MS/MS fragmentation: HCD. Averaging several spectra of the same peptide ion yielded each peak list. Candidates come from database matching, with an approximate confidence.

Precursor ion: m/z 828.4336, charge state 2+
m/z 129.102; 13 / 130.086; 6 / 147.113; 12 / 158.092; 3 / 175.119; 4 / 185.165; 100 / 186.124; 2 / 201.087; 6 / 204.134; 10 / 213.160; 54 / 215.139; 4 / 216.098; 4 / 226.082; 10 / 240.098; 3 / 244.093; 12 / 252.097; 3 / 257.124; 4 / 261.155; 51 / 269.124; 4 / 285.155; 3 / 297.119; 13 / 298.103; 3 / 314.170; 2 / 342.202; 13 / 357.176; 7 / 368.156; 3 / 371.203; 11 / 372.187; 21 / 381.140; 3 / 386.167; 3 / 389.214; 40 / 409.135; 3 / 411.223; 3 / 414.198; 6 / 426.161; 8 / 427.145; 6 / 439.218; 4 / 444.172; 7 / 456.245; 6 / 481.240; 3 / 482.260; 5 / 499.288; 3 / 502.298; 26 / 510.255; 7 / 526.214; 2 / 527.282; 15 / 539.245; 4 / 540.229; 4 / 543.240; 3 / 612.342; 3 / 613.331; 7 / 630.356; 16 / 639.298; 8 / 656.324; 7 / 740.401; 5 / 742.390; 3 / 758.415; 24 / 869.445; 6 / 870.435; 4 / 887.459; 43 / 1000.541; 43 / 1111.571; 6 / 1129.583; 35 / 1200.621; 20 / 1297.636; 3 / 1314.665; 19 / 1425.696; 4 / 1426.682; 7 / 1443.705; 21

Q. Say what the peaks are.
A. 147.113 y(1) +K; 204.134 y(2) +G; 261.155 y(3) +G; 389.214 y(4) +Q; 502.298 y(5) +I; 630.356 y(6) +Q; 758.415 y(7) +Q; 887.459 y(8) +E; 1000.541 y(9) +L; 1129.583 y(10) +E; 1200.621 y(11) +A; 1314.665 y(12) +N; 1443.705 y(13) +E; 213.160 b(2) +VI; 342.202 b(3) +E; 456.245 b(4) +N; 527.282 b(5) +A; 656.324 b(6) +E; 129.102 y(1)-H2O; 130.086 y(1)-NH3; 186.124 y(2)-H2O; 371.203 y(4)-H2O; 372.187 y(4)-NH3; 613.331 y(6)-NH3; 869.445 y(8)-H2O; 870.435 y(8)-NH3; 1111.571 y(10)-H2O; 1297.636 y(12)-NH3; 1425.696 y(13)-H2O; 1426.682 y(13)-NH3; 439.218 b(4)-NH3; 510.255 b(5)-NH3; 639.298 b(6)-NH3; 185.165 a(2); 499.288 a(5); 201.087 int AE; 216.098 int EN-CO; 226.082 int EN-H2O; 244.093 int EN; 257.124 int QQ; 314.170 int AEL; 357.176 int IEN; 368.156 int EQQ-H2O; 386.167 int EQQ; 444.172 int ENAE

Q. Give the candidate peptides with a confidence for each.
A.
  VIENAELEQQIQGGK 0.99

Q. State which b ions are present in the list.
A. b2, b3, b4, b5 and b6.

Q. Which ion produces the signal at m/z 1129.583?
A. The peak at m/z 1129.583 is the ion y(10), which here means the last 10 residues (ELEQQIQGGK), charge 1+.